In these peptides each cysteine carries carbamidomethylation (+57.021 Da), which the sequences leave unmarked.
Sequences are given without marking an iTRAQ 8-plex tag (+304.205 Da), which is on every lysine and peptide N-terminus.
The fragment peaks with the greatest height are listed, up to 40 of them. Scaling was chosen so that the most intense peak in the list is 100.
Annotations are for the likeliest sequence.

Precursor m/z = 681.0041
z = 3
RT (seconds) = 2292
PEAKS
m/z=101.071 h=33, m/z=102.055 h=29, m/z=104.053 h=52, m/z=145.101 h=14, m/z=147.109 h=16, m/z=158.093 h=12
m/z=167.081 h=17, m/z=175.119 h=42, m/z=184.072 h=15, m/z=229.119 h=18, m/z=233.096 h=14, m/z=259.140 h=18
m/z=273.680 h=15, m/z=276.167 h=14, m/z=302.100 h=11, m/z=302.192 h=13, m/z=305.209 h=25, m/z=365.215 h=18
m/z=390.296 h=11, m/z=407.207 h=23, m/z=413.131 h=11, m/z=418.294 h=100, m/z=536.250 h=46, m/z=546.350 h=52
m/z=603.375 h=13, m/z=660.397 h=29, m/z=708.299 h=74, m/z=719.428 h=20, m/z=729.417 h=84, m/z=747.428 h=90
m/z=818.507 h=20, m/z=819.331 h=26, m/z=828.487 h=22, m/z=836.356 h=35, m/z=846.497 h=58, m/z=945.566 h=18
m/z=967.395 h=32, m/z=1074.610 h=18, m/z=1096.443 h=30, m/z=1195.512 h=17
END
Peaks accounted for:
- Imm-Q, 101.071
- Imm-E, 102.055
- Imm-M, 104.053
- y1-NH3, 158.093
- y1, 175.119
- internal VE, 229.119
- internal MT, 233.096
- y2-NH3, 259.140
- y2, 276.167
- internal GDE, 302.100
- y3, 407.207
- b1, 418.294
- y4, 536.250
- b2, 546.350
- b3, 603.375
- b4, 660.397
- y6, 708.299
- b5-H2O, 729.417
- b5, 747.428
- a6, 818.507
- y7-NH3, 819.331
- b6-H2O, 828.487
- y7, 836.356
- b6, 846.497
- b7, 945.566
- y8, 967.395
- b8, 1074.610
- y9, 1096.443
- y10, 1195.512
Leading candidate: IQGGSVVEMQGDEMTR
Probability correct: 99%
Bond coverage: 14 of 15
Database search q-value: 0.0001
Measured neutral mass: 2039.990 Da

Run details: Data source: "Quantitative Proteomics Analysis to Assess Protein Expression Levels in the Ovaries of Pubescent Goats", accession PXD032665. The sample was obtained from Capra hircus. Proteins were proteolysed with trypsin. Analysis was carried out on Q Exactive HF.